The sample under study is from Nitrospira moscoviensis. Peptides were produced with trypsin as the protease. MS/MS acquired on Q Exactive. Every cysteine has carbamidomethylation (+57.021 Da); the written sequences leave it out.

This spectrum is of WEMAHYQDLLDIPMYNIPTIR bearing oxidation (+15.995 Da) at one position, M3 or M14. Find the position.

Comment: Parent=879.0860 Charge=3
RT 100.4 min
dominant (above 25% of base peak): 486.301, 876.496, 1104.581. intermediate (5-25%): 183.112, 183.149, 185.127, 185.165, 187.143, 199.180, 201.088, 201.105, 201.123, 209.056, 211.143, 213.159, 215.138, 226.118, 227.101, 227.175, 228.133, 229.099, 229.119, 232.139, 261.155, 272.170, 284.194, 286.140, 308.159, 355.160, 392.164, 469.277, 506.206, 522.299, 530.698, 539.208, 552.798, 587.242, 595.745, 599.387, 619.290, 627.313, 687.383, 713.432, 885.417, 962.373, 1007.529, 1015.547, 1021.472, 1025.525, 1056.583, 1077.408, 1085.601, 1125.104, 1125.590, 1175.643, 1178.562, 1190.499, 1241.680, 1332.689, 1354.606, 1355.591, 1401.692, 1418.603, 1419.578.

b8 2+ at 539.208, y9 at 1104.581 and b11 at 1418.603 can be explained by M3 but not by M14. The site is M3, and the peptide is written WEM(ox)AHYQDLLDIPMYNIPTIR.

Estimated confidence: highly likely, 90%
Ion assignments:
mz,ion
183.149,internal IP-CO
187.143,internal TI-CO
199.180,internal LL-CO
201.105,internal PM-CO
201.123,internal DL-CO
211.143,internal IP
215.138,internal TI
227.175,internal LL
228.133,internal NI
229.099,internal PM
229.119,internal DL
392.164,internal PMY
469.277,y4-NH3
486.301,y4
506.206,internal PMYN
530.698,b8-NH3 2+
539.208,b8 2+
552.798,y9 2+
587.242,b9-NH3 2+
595.745,b9 2+
599.387,y5
619.290,internal PMYNI
713.432,y6
876.496,y7
962.373,b7
1007.529,y8
1077.408,b8
1104.581,y9
1190.499,b9
1332.689,y11
1354.606,b11-CH4SO
1418.603,b11